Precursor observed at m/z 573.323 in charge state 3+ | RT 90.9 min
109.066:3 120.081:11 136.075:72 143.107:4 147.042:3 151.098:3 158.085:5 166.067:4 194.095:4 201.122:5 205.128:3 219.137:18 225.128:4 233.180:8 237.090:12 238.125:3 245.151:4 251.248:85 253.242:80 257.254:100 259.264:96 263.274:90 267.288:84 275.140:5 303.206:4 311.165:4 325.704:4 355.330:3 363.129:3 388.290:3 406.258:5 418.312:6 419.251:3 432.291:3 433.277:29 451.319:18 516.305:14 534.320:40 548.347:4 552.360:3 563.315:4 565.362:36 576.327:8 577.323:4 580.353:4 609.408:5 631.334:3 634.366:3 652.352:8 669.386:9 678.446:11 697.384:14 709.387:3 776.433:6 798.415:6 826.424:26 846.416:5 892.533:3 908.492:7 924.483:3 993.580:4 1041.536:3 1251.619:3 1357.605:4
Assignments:
451.319,y(1) +K[TMTpro]
565.362,y(2) +N
678.446,y(3) +L
892.533,y(5) +VD
433.277,b(1) +[TMTpro]-Q
534.320,b(2) +T
697.384,b(3) +Y
826.424,b(4) +E
516.305,b(2)-H2O
669.386,a(3)
136.075,immonium Y
Sequence: [TMTpro]-QTYEVDLNK[TMTpro] - secure, 99%
PTMs: a TMTpro tag on the N-terminus and a TMTpro tag on K9; Formula: C64[13C]14H126N14[15N]4O24; Monoisotopic mass: 1716.9543 Da; Matched intensity: 26%; Bonds covered: 7 of 8; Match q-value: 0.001; Order not shown by the fragments: V5-D6

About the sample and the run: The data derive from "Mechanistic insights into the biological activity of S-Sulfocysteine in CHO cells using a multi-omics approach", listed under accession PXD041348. Sampled organism(s): Cricetulus griseus. Sample details: run type: fraction series; strain: CHO-K1 GS; material: cells; extract: tryptic peptides, high pH reversed-phase fraction; fraction: fraction 2. The proteins underwent trypsin digestion. Measured on timsTOF Pro.